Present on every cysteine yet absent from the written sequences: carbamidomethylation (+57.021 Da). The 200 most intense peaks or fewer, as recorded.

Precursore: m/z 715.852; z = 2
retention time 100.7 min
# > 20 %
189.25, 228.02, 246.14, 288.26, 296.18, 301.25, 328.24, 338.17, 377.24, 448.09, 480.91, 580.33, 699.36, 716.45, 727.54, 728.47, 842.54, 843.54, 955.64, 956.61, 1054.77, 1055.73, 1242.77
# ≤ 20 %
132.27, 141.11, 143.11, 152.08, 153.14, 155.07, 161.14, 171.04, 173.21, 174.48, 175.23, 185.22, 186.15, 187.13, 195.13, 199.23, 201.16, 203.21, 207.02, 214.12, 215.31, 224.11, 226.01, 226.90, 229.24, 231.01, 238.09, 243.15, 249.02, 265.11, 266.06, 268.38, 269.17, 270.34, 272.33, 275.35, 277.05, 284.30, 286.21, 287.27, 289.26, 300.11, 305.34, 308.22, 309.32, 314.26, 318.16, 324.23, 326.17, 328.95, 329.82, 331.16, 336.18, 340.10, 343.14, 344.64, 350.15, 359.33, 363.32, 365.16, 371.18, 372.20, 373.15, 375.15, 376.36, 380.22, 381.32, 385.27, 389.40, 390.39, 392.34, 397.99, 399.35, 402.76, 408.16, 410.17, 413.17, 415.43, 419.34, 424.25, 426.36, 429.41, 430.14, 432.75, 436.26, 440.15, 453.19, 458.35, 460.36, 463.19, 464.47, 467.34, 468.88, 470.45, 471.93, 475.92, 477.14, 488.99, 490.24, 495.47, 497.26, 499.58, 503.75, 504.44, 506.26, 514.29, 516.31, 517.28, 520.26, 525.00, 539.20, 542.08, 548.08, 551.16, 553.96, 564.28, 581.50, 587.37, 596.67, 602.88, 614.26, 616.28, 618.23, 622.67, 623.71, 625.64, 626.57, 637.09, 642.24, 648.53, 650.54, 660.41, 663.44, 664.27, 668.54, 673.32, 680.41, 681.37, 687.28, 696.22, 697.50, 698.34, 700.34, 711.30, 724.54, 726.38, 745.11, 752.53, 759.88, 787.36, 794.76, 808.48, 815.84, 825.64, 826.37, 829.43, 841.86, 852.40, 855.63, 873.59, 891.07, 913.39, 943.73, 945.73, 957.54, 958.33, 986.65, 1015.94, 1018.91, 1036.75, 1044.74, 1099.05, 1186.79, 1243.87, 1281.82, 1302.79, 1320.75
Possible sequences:
1. STGMVLDFIEYR (almost certain)
Mods: none
Formula: C64H99N15O20S
Theoretical neutral mass: 1429.6912 Da
Explained intensity: 28%
Bond coverage: 10 of 11
Source protein: DNA-directed RNA polymerase subunit beta (rpoB, Q9RVV9)
Protein positions: 69-80
Protein's organism: Deinococcus radiodurans
Neutral mass: 1429.689 Da
Residues the ladder does not order: S1-T2
Peak assignments:
| m/z | ion |
|---|---|
| 161.14 | a2 |
| 175.23 | y1 |
| 189.25 | b2 |
| 246.14 | b3 |
| 338.17 | y2 |
| 359.33 | b4-18 |
| 377.24 | b4 |
| 458.35 | b5-18 |
| 467.34 | y3 |
| 580.33 | y4 |
| 581.50 | y4 isotope |
| 727.54 | y5 |
| 842.54 | y6 |
| 843.54 | y6 isotope |
| 955.64 | y7 |
| 956.61 | y7 isotope |
| 1036.75 | y8-18 |
| 1054.77 | y8 |
| 1055.73 | y8 isotope |
| 1242.77 | y10 |
| 1243.87 | y10 isotope |

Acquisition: Digestion enzyme: trypsin. Tandem mass spectra were obtained by HCD. Fragments were measured at unit resolution, so match them within 0.5 m/z.